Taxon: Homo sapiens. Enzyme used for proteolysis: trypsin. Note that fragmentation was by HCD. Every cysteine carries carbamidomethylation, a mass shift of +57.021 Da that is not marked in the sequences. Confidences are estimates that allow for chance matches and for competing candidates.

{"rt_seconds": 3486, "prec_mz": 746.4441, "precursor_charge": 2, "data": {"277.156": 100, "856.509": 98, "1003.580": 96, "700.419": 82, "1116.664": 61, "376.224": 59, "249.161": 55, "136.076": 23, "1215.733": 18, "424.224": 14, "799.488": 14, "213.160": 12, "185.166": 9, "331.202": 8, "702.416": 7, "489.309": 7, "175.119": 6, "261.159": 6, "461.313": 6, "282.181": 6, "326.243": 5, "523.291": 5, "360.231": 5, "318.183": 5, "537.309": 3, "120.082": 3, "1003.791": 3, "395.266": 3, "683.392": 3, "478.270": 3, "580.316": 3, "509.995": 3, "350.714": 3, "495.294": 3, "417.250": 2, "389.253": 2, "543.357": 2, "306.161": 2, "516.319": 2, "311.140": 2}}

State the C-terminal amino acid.
R, arginine.

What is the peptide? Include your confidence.
YLVLFGVPALLMR (secure, 99%)

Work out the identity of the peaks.
120.082 Imm-F, 136.076 Imm-Y, 175.119 y1, 185.166 internal LV-28, 213.160 internal LV, 249.161 a2, 261.159 internal LF, 277.156 b2, 282.181 internal PAL, 306.161 y2, 318.183 internal LFG, 326.243 internal LVL, 350.714 y6^2+, 360.231 internal VLF, 376.224 b3, 395.266 internal PALL, 417.250 internal VLFG, 461.313 a4, 489.309 b4, 683.392 y6-17, 700.419 y6, 799.488 y7, 856.509 y8, 1003.580 y9, 1116.664 y10, 1215.733 y11

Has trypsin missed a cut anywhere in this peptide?
The peptide contains none.